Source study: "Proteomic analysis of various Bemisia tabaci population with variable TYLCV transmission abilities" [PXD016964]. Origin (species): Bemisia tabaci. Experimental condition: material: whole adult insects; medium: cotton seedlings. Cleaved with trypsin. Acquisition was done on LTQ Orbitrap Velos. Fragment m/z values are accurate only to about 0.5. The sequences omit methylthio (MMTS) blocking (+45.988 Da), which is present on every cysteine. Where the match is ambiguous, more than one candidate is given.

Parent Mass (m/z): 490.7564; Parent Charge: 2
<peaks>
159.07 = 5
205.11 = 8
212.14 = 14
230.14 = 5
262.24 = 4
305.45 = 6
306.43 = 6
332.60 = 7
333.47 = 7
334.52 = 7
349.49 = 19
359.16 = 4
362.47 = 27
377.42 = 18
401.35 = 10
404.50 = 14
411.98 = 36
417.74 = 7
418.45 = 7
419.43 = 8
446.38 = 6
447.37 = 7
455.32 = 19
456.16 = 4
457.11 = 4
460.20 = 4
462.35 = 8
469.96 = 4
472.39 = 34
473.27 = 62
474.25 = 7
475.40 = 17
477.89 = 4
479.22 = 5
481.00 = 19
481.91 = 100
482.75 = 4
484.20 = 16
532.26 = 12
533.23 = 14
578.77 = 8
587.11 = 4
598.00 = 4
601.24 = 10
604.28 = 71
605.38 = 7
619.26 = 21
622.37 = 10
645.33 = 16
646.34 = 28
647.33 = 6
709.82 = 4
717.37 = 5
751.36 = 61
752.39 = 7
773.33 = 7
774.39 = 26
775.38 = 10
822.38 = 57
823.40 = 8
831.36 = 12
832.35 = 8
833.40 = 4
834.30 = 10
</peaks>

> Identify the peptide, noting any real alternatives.
ASAFLESQK
Est. probability: 0.99

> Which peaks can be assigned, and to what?
604.28 y5
751.36 y6
822.38 y7
411.98 y7^2
455.32 y8^2
159.07 b2
230.14 b3
619.26 b6
834.30 b8
212.14 b3-H2O
359.16 b4-H2O
601.24 b6-H2O
481.91 precursor-H2O^2
605.38 y5 isotope
752.39 y6 isotope
823.40 y7 isotope

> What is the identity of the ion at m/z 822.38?
The peak at m/z 822.38 is y7: the last 7 residues (AFLESQK), charge 1+.